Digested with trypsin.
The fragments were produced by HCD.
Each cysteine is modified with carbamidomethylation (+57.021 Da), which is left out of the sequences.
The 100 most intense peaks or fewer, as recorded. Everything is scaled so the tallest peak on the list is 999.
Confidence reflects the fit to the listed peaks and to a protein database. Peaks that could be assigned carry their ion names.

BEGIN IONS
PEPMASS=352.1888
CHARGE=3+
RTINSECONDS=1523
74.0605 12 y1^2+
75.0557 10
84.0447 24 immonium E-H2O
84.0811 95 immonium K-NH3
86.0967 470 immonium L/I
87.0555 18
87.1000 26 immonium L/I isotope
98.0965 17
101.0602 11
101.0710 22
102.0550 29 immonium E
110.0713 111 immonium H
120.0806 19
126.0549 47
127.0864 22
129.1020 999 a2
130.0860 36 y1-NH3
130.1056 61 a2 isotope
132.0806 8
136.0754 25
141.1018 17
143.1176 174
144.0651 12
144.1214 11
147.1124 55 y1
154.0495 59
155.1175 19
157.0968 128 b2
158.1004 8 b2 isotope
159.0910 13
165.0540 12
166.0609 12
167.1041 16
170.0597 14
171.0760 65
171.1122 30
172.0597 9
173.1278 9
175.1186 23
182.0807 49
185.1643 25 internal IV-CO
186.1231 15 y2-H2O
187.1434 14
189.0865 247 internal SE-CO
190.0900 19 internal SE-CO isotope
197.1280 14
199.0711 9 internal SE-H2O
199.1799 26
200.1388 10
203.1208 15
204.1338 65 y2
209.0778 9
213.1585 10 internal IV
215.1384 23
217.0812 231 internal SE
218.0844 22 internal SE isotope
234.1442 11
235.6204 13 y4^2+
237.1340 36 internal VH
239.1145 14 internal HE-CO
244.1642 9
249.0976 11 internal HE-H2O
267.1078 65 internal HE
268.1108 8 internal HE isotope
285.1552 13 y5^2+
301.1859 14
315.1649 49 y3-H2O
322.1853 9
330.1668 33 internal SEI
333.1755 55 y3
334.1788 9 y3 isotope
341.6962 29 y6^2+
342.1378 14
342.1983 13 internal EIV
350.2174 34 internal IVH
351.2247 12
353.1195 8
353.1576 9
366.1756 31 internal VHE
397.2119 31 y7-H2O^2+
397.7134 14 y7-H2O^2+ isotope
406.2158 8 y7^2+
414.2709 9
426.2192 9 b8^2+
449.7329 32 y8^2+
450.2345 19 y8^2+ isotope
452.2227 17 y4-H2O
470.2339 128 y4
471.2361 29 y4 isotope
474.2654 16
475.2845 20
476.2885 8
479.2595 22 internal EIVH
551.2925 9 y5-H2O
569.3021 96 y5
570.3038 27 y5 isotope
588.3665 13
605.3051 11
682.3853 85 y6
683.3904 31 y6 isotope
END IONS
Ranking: {"GVSEIVHEGK": "firm"}
Modified residues: none; Formula: C45H75N13O16; Bond coverage: 8 of 9; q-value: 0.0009; Measured neutral mass: 1053.545 Da